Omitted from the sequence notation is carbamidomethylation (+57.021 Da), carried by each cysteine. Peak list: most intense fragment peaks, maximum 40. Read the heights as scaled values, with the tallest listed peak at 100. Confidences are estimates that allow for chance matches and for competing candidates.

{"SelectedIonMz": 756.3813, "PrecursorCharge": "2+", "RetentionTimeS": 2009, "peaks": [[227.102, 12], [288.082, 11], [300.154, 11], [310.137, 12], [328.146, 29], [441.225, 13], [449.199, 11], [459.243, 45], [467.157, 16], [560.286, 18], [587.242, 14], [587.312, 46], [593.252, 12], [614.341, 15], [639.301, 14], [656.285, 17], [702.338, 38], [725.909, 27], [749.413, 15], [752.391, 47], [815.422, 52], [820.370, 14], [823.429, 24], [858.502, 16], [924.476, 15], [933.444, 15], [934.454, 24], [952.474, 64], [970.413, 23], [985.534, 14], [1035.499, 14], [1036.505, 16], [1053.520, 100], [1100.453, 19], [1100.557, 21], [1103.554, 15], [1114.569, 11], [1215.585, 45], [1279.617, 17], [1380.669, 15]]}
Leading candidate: [Gln->pyro-Glu]-QRLEEIAETPETI - 99%
Modifications: cyclisation to pyroglutamate on the N-terminus | Formula: C65H106N16O25 | Calculated monoisotopic mass: 1510.7515 Da | Error: -2.3 ppm | Share of listed intensity explained: 45% | Backbone bonds with an ion: 7 of 12 | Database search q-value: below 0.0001 | Species: Mus musculus | Precursor neutral mass: 1510.748 Da
Explained peaks: 459.243: y4, 560.286: y5, 639.301: b5, 752.391: b6, 823.429: b7, 952.474: b8, 1053.520: b9, 1279.617: b11, 1380.669: b12, 934.454: b8-H2O, 1035.499: b9-H2O, 1036.505: b9-NH3, 924.476: a8, 227.102: internal PE

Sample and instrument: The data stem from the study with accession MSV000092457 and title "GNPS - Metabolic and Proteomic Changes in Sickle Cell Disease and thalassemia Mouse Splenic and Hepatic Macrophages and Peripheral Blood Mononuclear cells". The material is from Mus musculus. Sample details: material: spleen macrophages; health: beta-thalassemia; genotype: Hbbth3/+ (heterozygous beta1/beta2 globin deletion). The proteins were cleaved with trypsin. Source instrument: timsTOF Pro 2.